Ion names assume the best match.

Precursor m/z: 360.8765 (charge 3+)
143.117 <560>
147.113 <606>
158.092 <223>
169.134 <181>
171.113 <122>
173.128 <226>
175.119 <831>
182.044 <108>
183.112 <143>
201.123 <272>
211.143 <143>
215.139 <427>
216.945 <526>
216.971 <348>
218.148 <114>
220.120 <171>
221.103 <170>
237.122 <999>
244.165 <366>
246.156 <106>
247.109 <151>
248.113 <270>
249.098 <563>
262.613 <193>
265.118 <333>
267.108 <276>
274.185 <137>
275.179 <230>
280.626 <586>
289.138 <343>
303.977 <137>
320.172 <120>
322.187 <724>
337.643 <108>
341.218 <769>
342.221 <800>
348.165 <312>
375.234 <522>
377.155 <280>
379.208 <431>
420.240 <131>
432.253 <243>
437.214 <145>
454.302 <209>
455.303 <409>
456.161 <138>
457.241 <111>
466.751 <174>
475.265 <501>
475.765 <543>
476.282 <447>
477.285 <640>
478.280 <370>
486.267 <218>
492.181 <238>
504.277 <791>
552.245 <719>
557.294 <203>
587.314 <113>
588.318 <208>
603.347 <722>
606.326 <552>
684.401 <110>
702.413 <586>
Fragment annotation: 175.119 -> y1 +R, 274.185 -> y2 +V, 375.234 -> y3 +T, 504.277 -> y4 +E, 603.347 -> y5 +V, 702.413 -> y6 +V, 420.240 -> y7^2 +H, 379.208 -> b3 +IQH, 478.280 -> b4 +V, 158.092 -> y1-NH3, 486.267 -> y4-H2O, 684.401 -> y6-H2O, 475.265 -> y8-H2O^2, 475.765 -> y8-H2O^2 isotope
ID: IQHVVETVR, 99%
PTMs: none | Formula: C47H81N15O14 | Calculated mass: 1079.6087 Da | Precursor error: -1.0 ppm | Cleavages seen: 7 of 8 | Protein: Golgin B1 (GOLGB1, A0AAA9SMB5) | Precursor neutral mass: 1079.608 Da | Stretches of unproven order: I1-Q2

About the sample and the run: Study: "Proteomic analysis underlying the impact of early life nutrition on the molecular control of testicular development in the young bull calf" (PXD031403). Sample source (organism): Bos taurus. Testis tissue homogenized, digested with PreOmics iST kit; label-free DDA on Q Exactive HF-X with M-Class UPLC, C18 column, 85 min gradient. Experimental condition: material: testes parenchyma. Cleavage enzyme: trypsin. Which fragmentation method? HCD.